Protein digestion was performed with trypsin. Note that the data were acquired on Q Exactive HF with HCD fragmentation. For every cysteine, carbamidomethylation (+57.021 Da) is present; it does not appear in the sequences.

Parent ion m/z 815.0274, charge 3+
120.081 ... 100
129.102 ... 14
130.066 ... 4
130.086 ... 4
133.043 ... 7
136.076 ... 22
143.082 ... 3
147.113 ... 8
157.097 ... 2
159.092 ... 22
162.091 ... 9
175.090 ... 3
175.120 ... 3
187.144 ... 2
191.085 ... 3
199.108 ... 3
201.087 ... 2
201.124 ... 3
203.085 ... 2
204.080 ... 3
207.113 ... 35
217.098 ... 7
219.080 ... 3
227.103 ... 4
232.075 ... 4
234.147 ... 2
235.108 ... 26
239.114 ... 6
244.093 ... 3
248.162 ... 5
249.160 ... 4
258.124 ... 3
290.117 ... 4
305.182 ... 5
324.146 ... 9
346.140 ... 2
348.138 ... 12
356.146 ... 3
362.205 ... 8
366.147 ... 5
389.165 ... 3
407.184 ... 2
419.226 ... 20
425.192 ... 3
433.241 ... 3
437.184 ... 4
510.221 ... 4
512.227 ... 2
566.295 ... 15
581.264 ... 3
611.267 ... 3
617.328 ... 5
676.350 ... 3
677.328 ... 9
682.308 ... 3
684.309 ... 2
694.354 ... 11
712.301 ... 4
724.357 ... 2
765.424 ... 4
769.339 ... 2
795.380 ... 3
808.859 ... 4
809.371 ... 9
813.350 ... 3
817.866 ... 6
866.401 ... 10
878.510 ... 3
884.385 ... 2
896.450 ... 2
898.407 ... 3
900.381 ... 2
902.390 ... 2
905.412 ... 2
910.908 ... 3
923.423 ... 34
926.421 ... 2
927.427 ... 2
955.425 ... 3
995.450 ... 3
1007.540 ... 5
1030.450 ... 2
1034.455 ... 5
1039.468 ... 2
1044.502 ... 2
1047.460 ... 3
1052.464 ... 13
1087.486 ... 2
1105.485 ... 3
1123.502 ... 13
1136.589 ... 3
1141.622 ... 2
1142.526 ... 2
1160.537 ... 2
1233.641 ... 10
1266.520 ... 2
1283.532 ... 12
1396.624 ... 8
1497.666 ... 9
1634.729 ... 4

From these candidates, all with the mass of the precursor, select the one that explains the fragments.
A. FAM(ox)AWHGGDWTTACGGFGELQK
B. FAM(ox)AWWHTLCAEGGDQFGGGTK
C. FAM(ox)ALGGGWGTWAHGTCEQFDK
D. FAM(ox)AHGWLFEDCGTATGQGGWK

Answer: B

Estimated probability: 99%
Peak annotations:
| m/z | ion |
|---|---|
| 120.081 | Imm-F |
| 129.102 | y1-H2O |
| 130.086 | y1-NH3 |
| 133.043 | Imm-C(cam) |
| 147.113 | y1 |
| 159.092 | Imm-W |
| 191.085 | internal AM(ox)-CO |
| 201.087 | internal AE |
| 204.080 | internal CA-CO |
| 219.080 | internal AM(ox) |
| 232.075 | internal CA |
| 239.114 | internal HT |
| 244.093 | internal DQ |
| 248.162 | y2 |
| 258.124 | internal AW |
| 290.117 | internal AM(ox)A |
| 305.182 | y3 |
| 324.146 | internal WH |
| 348.138 | b3-H2O |
| 362.205 | y4 |
| 366.147 | b3 |
| 419.226 | y5 |
| 425.192 | y9-NH3²⁺ |
| 437.184 | b4 |
| 512.227 | internal HTLC |
| 566.295 | y6 |
| 581.264 | internal AWWH |
| 676.350 | y7-H2O |
| 677.328 | y7-NH3 |
| 694.354 | y7 |
| 808.859 | y16-H2O²⁺ |
| 809.371 | y8 |
| 817.866 | y16²⁺ |
| 866.401 | y9 |
| 902.390 | y17-NH3²⁺ |
| 905.412 | y10-H2O |
| 910.908 | y17²⁺ |
| 923.423 | y10 |
| 1030.450 | y19-H2O²⁺ |
| 1034.455 | y11-H2O |
| 1039.468 | y19²⁺ |
| 1047.460 | b8 |
| 1052.464 | y11 |
| 1105.485 | y12-H2O |
| 1123.502 | y12 |
| 1142.526 | b9-H2O |
| 1160.537 | b9 |
| 1266.520 | y13-NH3 |
| 1283.532 | y13 |
| 1396.624 | y14 |
| 1497.666 | y15 |
| 1634.729 | y16 |
Further peaks fit a co-eluting peptide: SFYPEEISSMVLTK [z=2] - b2 235.108, y7 765.424, y9 1007.540, y10 1136.589, y11 1233.641